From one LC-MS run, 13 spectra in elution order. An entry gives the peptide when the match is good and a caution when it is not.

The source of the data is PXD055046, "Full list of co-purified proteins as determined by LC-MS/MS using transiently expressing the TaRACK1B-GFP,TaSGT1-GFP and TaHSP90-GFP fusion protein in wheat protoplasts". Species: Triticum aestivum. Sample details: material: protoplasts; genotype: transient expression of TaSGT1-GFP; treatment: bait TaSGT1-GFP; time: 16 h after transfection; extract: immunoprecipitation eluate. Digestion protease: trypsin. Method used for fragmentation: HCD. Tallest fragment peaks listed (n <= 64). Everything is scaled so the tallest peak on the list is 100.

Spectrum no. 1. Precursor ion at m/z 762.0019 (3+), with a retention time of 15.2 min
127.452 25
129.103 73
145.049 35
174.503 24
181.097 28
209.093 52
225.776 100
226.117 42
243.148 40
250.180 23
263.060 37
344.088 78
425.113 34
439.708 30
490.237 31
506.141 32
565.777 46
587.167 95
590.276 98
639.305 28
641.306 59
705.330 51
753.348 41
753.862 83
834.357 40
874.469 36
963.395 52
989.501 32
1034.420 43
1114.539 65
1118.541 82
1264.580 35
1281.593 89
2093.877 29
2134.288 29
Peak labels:
590.276 y5
834.357 y7 +ED
963.395 y8 +E
1034.420 y9 +A
439.708 b7^2
490.237 b8^2 +T
129.103 y1-H2O
Peptide call: KHQEEEPTAEAAEEDGEQEK - probable
Backbone bonds with an ion: 6 of 19

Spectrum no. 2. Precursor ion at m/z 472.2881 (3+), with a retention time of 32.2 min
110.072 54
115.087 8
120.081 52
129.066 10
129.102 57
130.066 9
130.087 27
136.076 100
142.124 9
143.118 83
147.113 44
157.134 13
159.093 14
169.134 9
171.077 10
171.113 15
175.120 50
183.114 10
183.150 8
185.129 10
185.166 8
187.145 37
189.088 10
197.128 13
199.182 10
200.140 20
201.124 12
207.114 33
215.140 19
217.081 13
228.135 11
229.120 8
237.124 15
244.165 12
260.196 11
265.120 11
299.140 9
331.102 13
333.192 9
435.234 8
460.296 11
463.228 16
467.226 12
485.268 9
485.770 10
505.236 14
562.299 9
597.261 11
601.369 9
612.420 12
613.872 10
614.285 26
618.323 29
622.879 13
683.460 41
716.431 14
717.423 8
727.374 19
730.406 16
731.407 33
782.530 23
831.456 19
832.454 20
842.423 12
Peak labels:
147.113 y1 +K
244.165 y2 +P
612.420 y5 +LVR
683.460 y6 +A
782.530 y7 +V
460.296 y8^2 +H
622.879 y11^2 +ET(-h2o)L
171.113 b2 +GL
129.102 y1-H2O
130.087 y1-NH3
613.872 y11-H2O^2
143.118 a2
463.228 ET(-h2o)LH internal
110.072 imm(H)
Peptide call: GLET(-h2o)LHVALVRPK - uncertain; or GLE(-h2o)TLHVALVRPK - outside chance

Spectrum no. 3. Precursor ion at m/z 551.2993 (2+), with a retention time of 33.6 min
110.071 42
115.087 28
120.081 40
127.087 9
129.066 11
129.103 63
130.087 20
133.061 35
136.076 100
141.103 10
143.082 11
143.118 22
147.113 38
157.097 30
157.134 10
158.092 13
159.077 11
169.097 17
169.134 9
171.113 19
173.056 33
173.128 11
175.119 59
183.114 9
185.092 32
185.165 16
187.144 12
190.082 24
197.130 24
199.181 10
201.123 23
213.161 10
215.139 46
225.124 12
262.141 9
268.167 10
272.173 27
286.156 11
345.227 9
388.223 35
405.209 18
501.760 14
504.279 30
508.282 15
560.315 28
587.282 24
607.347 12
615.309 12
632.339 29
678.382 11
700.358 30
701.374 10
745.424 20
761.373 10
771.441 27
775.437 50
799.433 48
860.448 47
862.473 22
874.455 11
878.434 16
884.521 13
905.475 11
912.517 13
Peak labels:
147.113 y1 +K
262.141 y2 +D
508.282 y4 +FV
607.347 y5 +V
678.382 y6 +A
775.437 y7 +P
388.223 y7^2
862.473 y8 +S
143.082 b2 +AA
129.103 y1-H2O
130.087 y1-NH3
115.087 a2
120.081 imm(F)
Peptide call: AAPSPAVFVDK - secure
Backbone bonds with an ion: 8 of 10
Cleavage: one end was not made by the enzyme

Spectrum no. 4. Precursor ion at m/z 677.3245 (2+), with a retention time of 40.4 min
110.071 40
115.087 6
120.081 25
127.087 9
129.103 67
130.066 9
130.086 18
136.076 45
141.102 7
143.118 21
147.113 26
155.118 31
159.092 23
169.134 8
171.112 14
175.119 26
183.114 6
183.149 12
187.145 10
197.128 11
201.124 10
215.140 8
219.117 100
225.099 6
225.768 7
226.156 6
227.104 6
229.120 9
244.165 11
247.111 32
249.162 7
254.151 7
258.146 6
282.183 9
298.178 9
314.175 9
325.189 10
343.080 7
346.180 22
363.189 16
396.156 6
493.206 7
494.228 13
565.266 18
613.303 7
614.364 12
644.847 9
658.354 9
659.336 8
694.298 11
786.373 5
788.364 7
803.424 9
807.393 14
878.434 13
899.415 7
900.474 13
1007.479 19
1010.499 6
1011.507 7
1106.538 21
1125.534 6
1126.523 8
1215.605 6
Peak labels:
147.113 y1 +K
363.189 y3 +SE
494.228 y4 +M
565.266 y5 +A
807.393 y7 +LE
878.434 y8 +A
1007.479 y9 +E
1106.538 y10 +V
247.111 b2 +M(ox)V
346.180 b3 +V
659.336 b6 +EAL
129.103 y1-H2O
130.086 y1-NH3
258.146 y2-H2O
183.114 b2-CH4SO
282.183 b3-CH4SO
219.117 a2
Peptide call: M(ox)VVEALEAMSEK selected as M+1 - secure
Backbone bonds with an ion: 9 of 11

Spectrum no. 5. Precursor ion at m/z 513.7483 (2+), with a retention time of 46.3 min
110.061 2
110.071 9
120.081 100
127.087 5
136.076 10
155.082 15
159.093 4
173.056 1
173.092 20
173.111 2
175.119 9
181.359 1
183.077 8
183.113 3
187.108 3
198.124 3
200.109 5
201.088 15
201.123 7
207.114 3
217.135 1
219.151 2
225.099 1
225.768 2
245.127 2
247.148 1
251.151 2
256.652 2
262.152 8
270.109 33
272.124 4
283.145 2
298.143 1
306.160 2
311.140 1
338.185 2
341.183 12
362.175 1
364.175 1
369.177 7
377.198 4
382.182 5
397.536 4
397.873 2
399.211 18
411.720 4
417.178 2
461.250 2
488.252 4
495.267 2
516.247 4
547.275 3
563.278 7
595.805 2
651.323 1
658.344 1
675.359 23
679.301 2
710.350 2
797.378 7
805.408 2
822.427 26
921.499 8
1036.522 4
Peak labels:
175.119 y1 +R
306.160 y2 +M
377.198 y3 +A
563.278 y4 +W
710.350 y5 +F
797.378 y6 +S
298.143 b3-H2O
201.123 a2
120.081 imm(F)
159.093 imm(W)
Peptide call: EVSFWAMR selected as M+1 - probable
Backbone bonds with an ion: 6 of 7

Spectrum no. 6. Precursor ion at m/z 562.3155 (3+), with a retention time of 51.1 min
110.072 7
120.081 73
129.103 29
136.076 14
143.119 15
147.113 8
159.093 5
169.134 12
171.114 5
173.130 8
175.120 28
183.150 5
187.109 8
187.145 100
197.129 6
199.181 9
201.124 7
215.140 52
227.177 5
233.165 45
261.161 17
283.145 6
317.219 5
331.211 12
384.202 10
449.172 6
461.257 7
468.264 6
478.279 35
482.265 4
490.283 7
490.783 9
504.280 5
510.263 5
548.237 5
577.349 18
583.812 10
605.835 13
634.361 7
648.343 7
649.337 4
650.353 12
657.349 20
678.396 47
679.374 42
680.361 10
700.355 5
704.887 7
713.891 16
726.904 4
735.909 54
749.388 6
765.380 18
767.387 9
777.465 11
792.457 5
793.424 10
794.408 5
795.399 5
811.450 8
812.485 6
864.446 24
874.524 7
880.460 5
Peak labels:
175.120 y1 +R
331.211 y3 +GV
478.279 y4 +F
577.349 y5 +V
678.396 y6 +T
777.465 y7 +V
874.524 y8 +P
605.835 y11^2 +GE(na)K
679.374 y12^2 +F
735.909 y13^2 +L
792.457 y14^2 +L
215.140 b2 +TL
504.280 b9^2
461.257 y4-NH3
726.904 y13-H2O^2
197.129 b2-H2O
793.424 b7-H2O
794.408 b7-NH3
187.145 a2
173.130 VT-CO internal
199.181 LL-CO internal
201.124 VT internal
227.177 LL internal
233.165 LF-CO internal
261.161 LF internal
120.081 imm(F)
Peptide call: TLLFGEKPVTVFGVR plus a sodium ion in place of a proton (+21.982 Da), site not determined - probable

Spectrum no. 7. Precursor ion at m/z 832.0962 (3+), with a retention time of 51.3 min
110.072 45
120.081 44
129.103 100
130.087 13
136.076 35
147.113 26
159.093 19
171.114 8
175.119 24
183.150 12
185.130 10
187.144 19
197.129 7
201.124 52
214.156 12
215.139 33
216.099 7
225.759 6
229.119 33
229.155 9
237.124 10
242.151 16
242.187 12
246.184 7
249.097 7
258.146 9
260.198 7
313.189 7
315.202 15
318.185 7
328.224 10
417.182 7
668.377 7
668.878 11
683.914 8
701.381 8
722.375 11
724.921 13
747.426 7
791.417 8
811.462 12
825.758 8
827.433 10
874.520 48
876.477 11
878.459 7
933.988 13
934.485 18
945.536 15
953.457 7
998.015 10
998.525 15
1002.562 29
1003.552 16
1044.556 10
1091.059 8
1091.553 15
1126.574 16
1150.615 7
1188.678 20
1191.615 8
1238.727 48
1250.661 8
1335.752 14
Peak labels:
175.119 y1 +R
811.462 y7
1191.615 y11
791.417 y14^2 +AYR
876.477 y16^2 +VA
998.015 y18^2 +QD
1091.059 y19^2 +W
1126.574 y20^2 +A
242.151 b2 +QL
313.189 b3 +A
933.988 b17^2
998.525 b18-H2O^2
214.156 a2
825.758 precursor-H2O^3
110.072 imm(H)
120.081 imm(F)
136.076 imm(Y)
159.093 imm(W)
934.485 b17^2 iso1
1091.553 y19^2 iso1
Peptide call: QLAWQDVAAYRPPADALFAHPR selected as M+1 - probable
Backbone bonds with an ion: 9 of 21

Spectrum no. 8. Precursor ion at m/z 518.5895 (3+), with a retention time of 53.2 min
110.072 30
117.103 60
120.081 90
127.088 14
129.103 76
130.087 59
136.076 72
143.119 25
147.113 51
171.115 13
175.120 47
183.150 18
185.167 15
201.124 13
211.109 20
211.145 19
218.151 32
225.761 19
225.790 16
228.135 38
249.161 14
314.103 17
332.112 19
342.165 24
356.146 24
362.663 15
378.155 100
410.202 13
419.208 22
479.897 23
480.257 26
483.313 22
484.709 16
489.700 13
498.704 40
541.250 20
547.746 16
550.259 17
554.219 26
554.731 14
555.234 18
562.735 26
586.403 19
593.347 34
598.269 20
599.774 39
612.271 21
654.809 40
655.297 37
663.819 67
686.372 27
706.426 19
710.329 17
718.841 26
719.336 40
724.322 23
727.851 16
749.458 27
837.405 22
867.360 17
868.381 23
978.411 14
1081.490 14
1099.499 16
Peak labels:
147.113 y1 +K
218.151 y2 +A
724.322 y6
362.663 y6^2
837.405 y7 +L
419.208 y7^2
1099.499 y9 +FD
550.259 y9^2
663.819 y12^2 +GAV
727.851 y13^2 +Q
228.135 b2 +VQ
129.103 y1-H2O
130.087 y1-NH3
201.124 y2-NH3
410.202 y7-H2O^2
1081.490 y9-H2O
541.250 y9-H2O^2
654.809 y12-H2O^2
655.297 y12-NH3^2
718.841 y13-H2O^2
719.336 y13-NH3^2
211.109 b2-NH3
120.081 imm(F)
Peptide call: VQGAVFDLPEEIAK, carrying a calcium ion in place of two protons (+37.947 Da) at an undetermined site - probable

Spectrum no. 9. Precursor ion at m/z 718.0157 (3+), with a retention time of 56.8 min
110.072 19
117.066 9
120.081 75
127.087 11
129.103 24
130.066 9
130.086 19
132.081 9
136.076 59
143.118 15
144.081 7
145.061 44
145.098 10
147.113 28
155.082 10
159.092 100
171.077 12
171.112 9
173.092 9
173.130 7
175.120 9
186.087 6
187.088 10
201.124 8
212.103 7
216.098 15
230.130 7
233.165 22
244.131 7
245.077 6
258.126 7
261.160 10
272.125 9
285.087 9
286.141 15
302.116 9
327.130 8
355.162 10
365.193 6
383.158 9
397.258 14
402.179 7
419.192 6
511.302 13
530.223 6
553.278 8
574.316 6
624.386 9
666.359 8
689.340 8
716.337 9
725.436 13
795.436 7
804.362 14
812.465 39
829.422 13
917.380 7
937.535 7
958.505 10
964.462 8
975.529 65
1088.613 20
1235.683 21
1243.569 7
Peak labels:
147.113 y1 +K
397.258 y3 +HI
511.302 y4 +N
624.386 y5 +L
725.436 y6 +T
812.465 y7 +S
975.529 y8 +Y
1088.613 y9 +I
1235.683 y10 +F
145.061 b2 +SG
216.098 b3 +A
402.179 b4 +W
129.103 y1-H2O
130.086 y1-NH3
795.436 y7-NH3
958.505 y8-NH3
117.066 a2
230.130 AW-CO internal
233.165 FI-CO internal
245.077 DE internal
258.126 AW internal
261.160 FI internal
272.125 N(deam)GV internal
302.116 WD internal
365.193 LNH internal
419.192 N(deam)GVF internal
110.072 imm(H)
120.081 imm(F)
136.076 imm(Y)
159.092 imm(W)
Peptide call: SGAWDEN(deam)GVFIYSTLNHIK - probable
Backbone bonds with an ion: 12 of 18

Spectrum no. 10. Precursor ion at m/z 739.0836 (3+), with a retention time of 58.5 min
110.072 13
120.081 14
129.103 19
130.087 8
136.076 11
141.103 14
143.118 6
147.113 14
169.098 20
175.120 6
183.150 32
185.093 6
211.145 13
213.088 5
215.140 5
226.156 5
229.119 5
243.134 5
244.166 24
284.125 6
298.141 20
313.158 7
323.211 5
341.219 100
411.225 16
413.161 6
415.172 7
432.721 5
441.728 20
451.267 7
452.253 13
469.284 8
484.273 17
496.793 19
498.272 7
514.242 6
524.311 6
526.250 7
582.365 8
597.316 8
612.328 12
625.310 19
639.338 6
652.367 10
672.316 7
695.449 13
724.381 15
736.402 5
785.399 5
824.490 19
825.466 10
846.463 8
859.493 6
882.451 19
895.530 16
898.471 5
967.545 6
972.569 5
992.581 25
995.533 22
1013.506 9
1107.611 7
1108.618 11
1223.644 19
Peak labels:
147.113 y1 +K
244.166 y2 +P
341.219 y3 +P
582.365 y5 +IQ
695.449 y6 +L
824.490 y7 +E
895.530 y8 +A
992.581 y9 +P
496.793 y9^2
1107.611 y10 +D
211.145 b2 +PI
625.310 b5 +YNH
313.158 b5^2
724.381 b6 +V
882.451 b8 +TG
441.728 b8^2
995.533 b9 +L
498.272 b9^2
1108.618 b10 +L
1223.644 b11 +D
612.328 b11^2
129.103 y1-H2O
130.087 y1-NH3
226.156 y2-H2O
323.211 y3-H2O
451.267 y4-H2O
452.253 y4-NH3
432.721 b8-H2O^2
183.150 a2
597.316 a5
967.545 a9
141.103 PA-CO internal
169.098 PA internal
185.093 DP-CO internal
213.088 DP internal
215.140 EL-CO internal
229.119 LD internal
243.134 EL internal
284.125 DPA internal
298.141 PAE internal
411.225 PAEL internal
415.172 YNH internal
514.242 YNHV internal
524.311 PAELI internal
652.367 PAELIQ internal
110.072 imm(H)
136.076 imm(Y)
Peptide call: PIYNHVTGLLDPAELIQPPK - probable
Backbone bonds with an ion: 14 of 19

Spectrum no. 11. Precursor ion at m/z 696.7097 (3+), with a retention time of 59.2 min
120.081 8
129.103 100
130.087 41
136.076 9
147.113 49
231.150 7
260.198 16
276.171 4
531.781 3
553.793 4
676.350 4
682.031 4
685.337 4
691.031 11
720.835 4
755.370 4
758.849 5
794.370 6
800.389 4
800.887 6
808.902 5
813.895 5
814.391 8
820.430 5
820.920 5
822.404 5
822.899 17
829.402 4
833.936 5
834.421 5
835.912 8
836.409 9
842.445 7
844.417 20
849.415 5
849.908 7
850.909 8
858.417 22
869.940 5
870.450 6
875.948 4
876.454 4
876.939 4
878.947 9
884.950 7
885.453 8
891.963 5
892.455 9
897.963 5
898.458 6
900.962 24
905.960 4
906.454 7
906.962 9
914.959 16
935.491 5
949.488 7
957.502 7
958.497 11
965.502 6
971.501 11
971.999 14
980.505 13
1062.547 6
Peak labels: none
Peptide call: unidentified

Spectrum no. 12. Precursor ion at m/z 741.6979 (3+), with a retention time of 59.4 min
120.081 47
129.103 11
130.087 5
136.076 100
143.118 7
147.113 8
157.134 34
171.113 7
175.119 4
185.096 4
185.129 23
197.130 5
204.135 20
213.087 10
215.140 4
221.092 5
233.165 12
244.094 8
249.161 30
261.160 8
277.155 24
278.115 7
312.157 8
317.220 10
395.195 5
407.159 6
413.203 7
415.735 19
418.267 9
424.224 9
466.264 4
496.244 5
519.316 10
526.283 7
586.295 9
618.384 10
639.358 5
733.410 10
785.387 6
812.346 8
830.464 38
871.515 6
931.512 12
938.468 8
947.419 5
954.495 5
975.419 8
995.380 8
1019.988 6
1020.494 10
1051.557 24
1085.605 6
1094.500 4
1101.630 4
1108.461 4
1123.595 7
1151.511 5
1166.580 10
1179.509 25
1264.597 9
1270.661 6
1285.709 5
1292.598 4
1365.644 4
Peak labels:
147.113 y1 +K
204.135 y2 +G
317.220 y3 +L
418.267 y4 +T
519.316 y5 +T
618.384 y6 +V
733.410 y7 +D
830.464 y8 +P
415.735 y8^2
931.512 y9 +T
466.264 y9^2
1101.630 y11 +GI
938.468 y18^2
1019.988 y19^2 +Y
185.129 b2 +LA
975.419 b9
1179.509 b11 +FG
1292.598 b12 +I
129.103 y1-H2O
130.087 y1-NH3
157.134 a2
1151.511 a11
1264.597 a12
143.118 GI-CO internal
171.113 GI internal
197.130 IT-H2O internal
213.087 PD internal
215.140 IT internal
221.092 YG internal
278.115 YGG internal
312.157 PDV internal
413.203 TPDV internal
120.081 imm(F)
136.076 imm(Y)
1020.494 y19^2 iso1
Peptide call: LAYGGAQEYFGITPDVTTLGK + a sodium ion in place of a proton (+21.982 Da) (site open) - probable

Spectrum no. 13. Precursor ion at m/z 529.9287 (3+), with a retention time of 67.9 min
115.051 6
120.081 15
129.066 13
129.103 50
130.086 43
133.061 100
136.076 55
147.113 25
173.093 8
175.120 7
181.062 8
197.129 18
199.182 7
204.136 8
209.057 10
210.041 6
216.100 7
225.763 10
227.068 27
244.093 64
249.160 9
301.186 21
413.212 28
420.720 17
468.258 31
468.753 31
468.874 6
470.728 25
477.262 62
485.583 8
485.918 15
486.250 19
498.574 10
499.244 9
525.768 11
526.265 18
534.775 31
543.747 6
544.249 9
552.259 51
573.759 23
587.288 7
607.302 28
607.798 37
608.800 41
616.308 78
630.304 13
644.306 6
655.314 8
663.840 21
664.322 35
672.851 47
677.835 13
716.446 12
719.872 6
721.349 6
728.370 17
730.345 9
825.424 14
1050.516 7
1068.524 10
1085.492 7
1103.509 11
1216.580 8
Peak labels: none
Peptide call: no confident match